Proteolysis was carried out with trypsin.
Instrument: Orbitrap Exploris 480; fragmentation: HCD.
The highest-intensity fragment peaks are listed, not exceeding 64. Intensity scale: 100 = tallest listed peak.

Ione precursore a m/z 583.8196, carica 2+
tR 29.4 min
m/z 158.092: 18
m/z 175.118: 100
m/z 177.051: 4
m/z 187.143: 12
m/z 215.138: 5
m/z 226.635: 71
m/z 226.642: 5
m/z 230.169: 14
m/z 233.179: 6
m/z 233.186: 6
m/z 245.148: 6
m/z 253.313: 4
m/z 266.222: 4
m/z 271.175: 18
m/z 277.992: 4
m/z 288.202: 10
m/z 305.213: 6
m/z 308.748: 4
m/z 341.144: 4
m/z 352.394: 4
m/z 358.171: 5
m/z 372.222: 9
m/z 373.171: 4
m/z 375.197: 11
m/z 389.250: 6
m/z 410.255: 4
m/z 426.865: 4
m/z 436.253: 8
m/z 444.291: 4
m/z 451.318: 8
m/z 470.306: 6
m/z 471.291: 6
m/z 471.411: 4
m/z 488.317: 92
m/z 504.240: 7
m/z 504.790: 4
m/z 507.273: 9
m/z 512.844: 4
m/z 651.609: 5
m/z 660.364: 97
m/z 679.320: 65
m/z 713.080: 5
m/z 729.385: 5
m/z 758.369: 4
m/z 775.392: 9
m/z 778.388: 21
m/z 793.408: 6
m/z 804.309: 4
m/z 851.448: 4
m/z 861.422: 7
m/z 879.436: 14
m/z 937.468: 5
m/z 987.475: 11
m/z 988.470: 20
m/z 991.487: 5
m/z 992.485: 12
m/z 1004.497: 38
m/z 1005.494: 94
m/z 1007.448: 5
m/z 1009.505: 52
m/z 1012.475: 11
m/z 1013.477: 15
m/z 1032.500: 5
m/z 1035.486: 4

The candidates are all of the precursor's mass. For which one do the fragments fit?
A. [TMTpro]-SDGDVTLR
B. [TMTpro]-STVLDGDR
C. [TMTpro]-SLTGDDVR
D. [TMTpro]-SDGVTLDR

Answer A: [TMTpro]-SDGDVTLR.

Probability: 0.99
Ions assigned: 175.118 y1, 660.364 y6, 488.317 y4, 679.320 b4, 778.388 b5, 158.092 y1-NH3, 271.175 y2-NH3, 879.436 b6, 187.143 int(TL-CO), 288.202 y2, 507.273 b2, 775.392 y7, 372.222 y3-NH3, 861.422 b6-H2O, 305.213 tag ion, 471.291 y4-NH3, 389.250 y3, 470.306 y4-H2O, 215.138 int(TL), 758.369 y7-NH3, 373.171 int(GDVT)